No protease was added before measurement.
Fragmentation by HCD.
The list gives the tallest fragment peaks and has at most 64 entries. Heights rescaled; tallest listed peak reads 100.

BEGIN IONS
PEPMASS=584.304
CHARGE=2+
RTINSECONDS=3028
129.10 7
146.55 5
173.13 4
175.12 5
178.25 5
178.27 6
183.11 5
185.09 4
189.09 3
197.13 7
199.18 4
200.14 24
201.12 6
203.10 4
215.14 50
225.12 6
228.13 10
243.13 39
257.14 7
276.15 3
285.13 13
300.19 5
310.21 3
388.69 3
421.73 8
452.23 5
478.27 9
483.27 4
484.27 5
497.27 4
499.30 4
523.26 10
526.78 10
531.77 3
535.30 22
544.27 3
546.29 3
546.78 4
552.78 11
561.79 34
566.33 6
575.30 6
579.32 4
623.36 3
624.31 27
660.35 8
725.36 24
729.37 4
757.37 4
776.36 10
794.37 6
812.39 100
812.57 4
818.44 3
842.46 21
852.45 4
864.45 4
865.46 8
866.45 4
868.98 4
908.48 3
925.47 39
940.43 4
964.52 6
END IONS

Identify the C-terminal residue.
R, that is, arginine.

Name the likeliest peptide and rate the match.
ELISTTANYR
P(correct): 99%

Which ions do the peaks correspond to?
173.13 is int(IS-CO), 175.12 is y1, 183.11 is int(IS-H2O), 185.09 is int(TT-H2O), 189.09 is int(ST), 201.12 is int(IS), 203.10 is int(TT), 215.14 is a2, 225.12 is b2-H2O, 243.13 is b2, 452.23 is y3, 523.26 is y4, 575.30 is precursor-H2O(2+), 624.31 is y5, 725.36 is y6, 794.37 is y7-H2O, 812.39 is y7, 925.47 is y8